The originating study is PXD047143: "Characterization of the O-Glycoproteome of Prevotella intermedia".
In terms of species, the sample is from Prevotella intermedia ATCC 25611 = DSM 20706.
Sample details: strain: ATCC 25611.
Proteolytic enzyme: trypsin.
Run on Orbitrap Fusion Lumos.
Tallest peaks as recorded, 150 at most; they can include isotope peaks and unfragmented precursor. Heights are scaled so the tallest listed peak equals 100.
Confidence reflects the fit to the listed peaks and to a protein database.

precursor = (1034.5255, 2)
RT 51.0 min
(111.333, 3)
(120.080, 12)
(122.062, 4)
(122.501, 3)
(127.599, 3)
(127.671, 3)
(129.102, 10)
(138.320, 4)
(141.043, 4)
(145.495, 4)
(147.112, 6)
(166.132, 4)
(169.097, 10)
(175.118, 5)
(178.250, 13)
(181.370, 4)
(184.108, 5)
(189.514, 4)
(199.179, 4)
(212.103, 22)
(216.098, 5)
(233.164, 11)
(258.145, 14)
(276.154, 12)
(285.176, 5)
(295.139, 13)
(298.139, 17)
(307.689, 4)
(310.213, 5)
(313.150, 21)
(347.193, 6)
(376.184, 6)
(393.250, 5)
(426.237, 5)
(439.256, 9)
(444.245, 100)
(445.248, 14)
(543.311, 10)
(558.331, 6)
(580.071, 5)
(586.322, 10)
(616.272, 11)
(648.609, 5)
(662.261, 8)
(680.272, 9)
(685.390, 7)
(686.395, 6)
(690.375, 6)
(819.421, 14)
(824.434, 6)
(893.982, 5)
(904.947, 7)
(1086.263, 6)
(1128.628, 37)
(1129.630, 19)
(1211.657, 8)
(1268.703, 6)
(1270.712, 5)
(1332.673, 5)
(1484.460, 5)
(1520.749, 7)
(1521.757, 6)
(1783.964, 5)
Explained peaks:
  120.080 F immonium
  129.102 y1-H2O
  147.112 y1
  169.097 int PA
  184.108 int PN-CO
  212.103 int PN
  216.098 int NT
  233.164 a2
  258.145 y2-H2O
  276.154 y2
  295.139 int PNT-H2O
  298.139 int PAE
  310.213 int PLV
  313.150 int PNT
  347.193 y3
  376.184 int VEF
  426.237 y4-H2O
  439.256 int PLVE
  444.245 y4
  445.248 y4 M+1
  543.311 y5
  586.322 int PLVEF
  680.272 int PNTYGM(ox)
  685.390 int PLVEFV
  686.395 int PLVEFV M+1
  690.375 y6
  819.421 y7
  1128.628 y10
  1129.630 y10 M+1
  1211.657 y11-CH4SO
  1332.673 y12
ID: LFPNTYGM(ox)PLVEFVPAEK [almost certain]
Molecular formula: C98H146N20O27S
Precursor mass error: -1.1 ppm
Explained intensity: 72%
Cleavages seen: 9 of 17
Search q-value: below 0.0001
Protein match: Pyrophosphate--fructose 6-phosphate 1-phosphotransferase (pfp, A0A2M8TLD3)
Protein positions: 45-62
Species: Prevotella intermedia
Measured neutral mass: 2067.036 Da